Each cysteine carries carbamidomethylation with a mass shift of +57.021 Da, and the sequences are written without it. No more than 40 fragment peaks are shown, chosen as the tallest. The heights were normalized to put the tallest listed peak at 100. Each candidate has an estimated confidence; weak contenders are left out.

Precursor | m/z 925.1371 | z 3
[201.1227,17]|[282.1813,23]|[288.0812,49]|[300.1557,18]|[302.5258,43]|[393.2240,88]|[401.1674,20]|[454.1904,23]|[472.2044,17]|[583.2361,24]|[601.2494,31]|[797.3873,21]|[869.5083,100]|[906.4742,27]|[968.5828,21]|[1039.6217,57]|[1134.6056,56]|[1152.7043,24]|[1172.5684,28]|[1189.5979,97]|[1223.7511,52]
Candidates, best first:
  ALDGDEISVLITELDPADERLDAFR, 90%
Theoretical neutral mass: 2772.3818 Da
Matched intensity: 53%
Bonds covered: 6 of 24
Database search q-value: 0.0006
Observed mass: 2772.389 Da
Assigned peaks: internal-IS = 201.1227, internal-DGD = 288.0812, b3 = 300.1557, y3 = 393.2240, internal-LDGD = 401.1674, b5-H2O = 454.1904, b5 = 472.2044, b6-H2O = 583.2361, b6 = 601.2494, y7 = 906.4742, y10-NH3 = 1172.5684, y10 = 1189.5979

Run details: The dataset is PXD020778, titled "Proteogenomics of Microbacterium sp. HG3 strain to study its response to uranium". The sample was obtained from Microbacterium sp. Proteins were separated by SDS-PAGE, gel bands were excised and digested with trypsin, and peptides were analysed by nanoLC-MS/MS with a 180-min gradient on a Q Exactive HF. Sample details: strain: HG3. The enzyme used for digestion was trypsin. Spectra were acquired on Q Exactive HF.